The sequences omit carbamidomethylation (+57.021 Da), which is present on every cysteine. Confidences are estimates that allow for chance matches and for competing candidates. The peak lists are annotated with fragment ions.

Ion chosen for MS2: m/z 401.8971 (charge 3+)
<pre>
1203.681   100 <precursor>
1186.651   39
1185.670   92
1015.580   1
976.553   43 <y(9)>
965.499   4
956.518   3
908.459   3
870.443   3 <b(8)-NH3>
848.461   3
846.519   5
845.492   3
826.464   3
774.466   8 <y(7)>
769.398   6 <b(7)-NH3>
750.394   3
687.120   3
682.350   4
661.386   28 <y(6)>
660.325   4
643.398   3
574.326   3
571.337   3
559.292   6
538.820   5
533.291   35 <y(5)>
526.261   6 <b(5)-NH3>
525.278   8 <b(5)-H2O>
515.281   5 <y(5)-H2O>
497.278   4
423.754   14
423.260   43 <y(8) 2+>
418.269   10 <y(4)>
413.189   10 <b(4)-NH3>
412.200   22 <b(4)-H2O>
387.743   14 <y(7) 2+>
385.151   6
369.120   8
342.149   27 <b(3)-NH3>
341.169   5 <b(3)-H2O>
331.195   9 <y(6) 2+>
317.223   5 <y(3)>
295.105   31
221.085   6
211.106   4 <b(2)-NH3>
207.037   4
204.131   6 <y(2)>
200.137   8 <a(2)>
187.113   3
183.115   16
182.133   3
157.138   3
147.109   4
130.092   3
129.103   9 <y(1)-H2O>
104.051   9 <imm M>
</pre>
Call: QVMALKDTIGK - 0.99
Modifications: none | Formula: C52H94N14O16S | Theoretical neutral mass: 1202.6693 Da | Mass error: +0.1 ppm | Residues the ladder does not order: Q1-V2, G10-K11

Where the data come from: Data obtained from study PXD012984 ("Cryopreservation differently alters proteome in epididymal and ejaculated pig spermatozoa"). Organism: Sus scrofa domesticus. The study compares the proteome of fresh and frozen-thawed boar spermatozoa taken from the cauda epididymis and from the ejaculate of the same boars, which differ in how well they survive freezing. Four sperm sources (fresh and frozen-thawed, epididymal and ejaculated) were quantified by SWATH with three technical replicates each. Sample details: material: spermatozoa. Digested with trypsin. The spectra were recorded on TripleTOF 5600.